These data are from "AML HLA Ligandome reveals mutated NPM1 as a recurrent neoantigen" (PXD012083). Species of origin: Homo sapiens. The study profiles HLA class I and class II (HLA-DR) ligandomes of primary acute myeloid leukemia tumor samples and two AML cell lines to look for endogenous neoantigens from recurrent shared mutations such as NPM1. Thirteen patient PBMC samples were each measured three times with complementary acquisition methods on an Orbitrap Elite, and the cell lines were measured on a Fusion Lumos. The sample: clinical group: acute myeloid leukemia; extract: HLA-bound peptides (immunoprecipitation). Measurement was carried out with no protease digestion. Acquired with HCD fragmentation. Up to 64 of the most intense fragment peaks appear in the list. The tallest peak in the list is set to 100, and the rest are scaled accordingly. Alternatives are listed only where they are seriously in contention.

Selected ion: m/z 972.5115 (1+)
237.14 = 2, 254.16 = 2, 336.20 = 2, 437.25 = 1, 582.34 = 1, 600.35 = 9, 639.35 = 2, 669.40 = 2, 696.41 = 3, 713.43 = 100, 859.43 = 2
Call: GSDPRVTQL - about even
Observed mass: 971.504 Da
Annotation: int(PR) (254.16) | int(PRVTQ) (582.34) | y6-NH3 (696.41) | y6 (713.43)